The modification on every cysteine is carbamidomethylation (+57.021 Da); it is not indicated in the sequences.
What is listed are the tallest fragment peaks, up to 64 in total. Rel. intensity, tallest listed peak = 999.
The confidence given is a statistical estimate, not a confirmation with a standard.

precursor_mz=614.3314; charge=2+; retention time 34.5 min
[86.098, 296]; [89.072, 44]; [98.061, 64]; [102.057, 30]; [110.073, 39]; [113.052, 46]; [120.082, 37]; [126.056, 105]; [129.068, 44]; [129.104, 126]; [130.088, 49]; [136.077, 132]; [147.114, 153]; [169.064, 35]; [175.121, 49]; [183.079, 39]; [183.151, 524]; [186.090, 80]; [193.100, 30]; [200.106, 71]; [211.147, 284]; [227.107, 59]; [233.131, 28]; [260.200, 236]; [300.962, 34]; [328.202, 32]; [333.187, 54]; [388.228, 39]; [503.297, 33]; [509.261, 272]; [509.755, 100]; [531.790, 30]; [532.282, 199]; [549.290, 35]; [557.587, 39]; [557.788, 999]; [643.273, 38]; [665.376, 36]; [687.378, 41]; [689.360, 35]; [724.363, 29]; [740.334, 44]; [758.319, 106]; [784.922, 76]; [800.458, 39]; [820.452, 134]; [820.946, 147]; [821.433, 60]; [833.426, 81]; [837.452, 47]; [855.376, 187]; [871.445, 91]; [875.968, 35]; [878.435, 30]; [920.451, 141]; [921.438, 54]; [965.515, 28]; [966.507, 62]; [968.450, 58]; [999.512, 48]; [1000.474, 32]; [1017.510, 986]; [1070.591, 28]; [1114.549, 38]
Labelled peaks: 147.114 = y1 +K | 260.200 = y2 +L | 689.360 = y5 +WQD | 833.426 = y7 +GS | 920.451 = y8 +S | 1017.510 = y9 +P | 509.261 = y9(2+) | 1114.549 = y10 +P | 557.788 = y10(2+) | 211.147 = b2 +LP | 968.450 = b9 | 129.104 = y1-H2O | 130.088 = y1-NH3 | 999.512 = y9-H2O | 1000.474 = y9-NH3 | 183.151 = a2 | 86.098 = imm(L/I)
Rank 1: LPPSGSWQDLK
Confidence in the match: 0.99
PTMs: none
Theoretical neutral mass: 1226.6295 Da
Precursor error: +15.2 ppm
Explained intensity: 61%
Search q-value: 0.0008
Peptide ends: one end was not made by the enzyme
Order taken from the database: G5-S6, W7-D9

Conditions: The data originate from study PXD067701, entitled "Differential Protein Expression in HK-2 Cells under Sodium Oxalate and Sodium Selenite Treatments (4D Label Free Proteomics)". Taxon: Homo sapiens. The digesting enzyme was trypsin. The mass spectrometer used was Q Exactive, with HCD as the fragmentation method.